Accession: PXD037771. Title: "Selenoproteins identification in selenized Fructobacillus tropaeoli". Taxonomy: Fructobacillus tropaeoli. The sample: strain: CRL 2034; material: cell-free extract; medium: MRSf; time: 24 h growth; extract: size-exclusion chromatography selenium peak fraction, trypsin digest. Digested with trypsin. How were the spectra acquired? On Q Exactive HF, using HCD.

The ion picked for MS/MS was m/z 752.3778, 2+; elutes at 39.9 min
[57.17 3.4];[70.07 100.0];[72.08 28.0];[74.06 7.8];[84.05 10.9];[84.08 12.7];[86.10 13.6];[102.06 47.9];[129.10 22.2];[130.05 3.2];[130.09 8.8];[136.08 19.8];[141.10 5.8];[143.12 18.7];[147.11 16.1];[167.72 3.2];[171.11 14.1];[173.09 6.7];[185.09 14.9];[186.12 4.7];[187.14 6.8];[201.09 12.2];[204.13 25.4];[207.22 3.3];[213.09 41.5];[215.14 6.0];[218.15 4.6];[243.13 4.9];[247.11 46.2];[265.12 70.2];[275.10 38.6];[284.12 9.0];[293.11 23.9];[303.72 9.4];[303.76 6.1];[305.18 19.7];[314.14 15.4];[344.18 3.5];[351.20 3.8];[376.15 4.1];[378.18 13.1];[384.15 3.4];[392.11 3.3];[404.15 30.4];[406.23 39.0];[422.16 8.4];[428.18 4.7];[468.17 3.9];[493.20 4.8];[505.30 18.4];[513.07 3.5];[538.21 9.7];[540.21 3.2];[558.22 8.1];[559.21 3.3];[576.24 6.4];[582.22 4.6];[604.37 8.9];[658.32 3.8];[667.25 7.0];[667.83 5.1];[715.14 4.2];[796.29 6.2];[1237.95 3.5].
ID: VAPDTNGNMVVTTGK [99%]
Elemental formula: C62H106N18O23S | Calculated monoisotopic mass: 1502.7399 Da | Precursor mass error: +0.8 ppm | Cleavages seen: 7 of 14 | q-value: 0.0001 | Measured neutral mass: 1502.741 Da | Order not shown by the fragments: V1-A2, P3-M9
Assigned peaks:
* 70.07 = P immonium
* 72.08 = V immonium
* 74.06 = T immonium
* 84.08 = K-NH3 immonium
* 129.10 = y1-H2O
* 130.09 = y1-NH3
* 143.12 = a2
* 147.11 = y1
* 171.11 = b2
* 186.12 = y2-H2O
* 204.13 = y2
* 284.12 = int(APD)
* 305.18 = y3
* 314.14 = int(PDT)
* 406.23 = y4
* 428.18 = int(PDTN)
* 505.30 = y5
* 604.37 = y6
* 658.32 = y13-H2O++